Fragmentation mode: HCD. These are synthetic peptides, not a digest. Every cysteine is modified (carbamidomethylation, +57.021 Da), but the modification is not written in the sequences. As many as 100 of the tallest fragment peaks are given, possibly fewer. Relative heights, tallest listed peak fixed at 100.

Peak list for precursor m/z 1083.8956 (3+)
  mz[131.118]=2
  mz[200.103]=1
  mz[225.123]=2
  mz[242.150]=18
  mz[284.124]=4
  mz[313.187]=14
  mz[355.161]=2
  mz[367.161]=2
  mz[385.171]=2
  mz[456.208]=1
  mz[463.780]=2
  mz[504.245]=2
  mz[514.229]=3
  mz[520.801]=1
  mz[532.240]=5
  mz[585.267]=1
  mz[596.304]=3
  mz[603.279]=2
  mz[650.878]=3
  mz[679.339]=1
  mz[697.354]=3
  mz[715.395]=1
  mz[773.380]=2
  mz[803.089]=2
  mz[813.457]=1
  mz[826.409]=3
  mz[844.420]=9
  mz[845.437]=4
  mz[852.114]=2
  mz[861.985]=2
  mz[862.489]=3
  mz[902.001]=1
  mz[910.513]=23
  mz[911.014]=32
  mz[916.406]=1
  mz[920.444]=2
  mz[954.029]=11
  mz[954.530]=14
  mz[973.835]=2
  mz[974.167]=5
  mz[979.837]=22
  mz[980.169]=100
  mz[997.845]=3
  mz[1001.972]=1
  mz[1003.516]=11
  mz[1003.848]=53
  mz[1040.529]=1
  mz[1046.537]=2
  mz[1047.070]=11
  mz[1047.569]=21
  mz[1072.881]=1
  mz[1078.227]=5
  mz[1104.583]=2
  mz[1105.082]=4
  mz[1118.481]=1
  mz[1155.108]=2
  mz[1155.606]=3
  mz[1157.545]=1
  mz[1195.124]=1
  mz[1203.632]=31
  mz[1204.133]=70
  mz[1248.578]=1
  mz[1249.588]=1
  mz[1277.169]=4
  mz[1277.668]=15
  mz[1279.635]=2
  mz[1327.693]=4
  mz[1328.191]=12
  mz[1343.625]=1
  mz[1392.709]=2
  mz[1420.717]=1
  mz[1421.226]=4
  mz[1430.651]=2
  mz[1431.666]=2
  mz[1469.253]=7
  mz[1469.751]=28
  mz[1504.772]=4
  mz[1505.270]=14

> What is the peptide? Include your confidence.
IQAPGETFPTDWSPPPVEFLNPRVLQASR - 99%

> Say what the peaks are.
b2-NH3 at 225.123, b2 at 242.150, int(PGE) at 284.124, b3 at 313.187, int(APGE) at 355.161, int(PGET) at 385.171, y8++ at 463.780, int(EFLN) at 504.245, y9++ at 520.801, int(PGETF) at 532.240, b6 at 596.304, y11++ at 650.878, b7-H2O at 679.339, b7 at 697.354, y12++ at 715.395, y14++ at 813.457, b8-H2O at 826.409, b8 at 844.420, y15++ at 861.985, y15++ iso1 at 862.489, y16-NH3++ at 902.001, y16++ at 910.513, y16++ iso1 at 911.014, y17++ at 954.029, y17++ iso1 at 954.530, y26+++ at 979.837, y27+++ at 1003.516, y18++ at 1047.070, y18++ iso1 at 1047.569, p-NH3+++ at 1078.227, y19++ at 1104.583, y20++ at 1155.108, y20++ iso1 at 1155.606, b11 at 1157.545, y21-NH3++ at 1195.124, y21++ at 1203.632, y21++ iso1 at 1204.133, y22++ at 1277.169, y23++ at 1327.693, b12 at 1343.625, y25++ at 1420.717, y25++ iso1 at 1421.226, b13 at 1430.651, b13 iso1 at 1431.666, y26++ at 1469.253, y27++ at 1504.772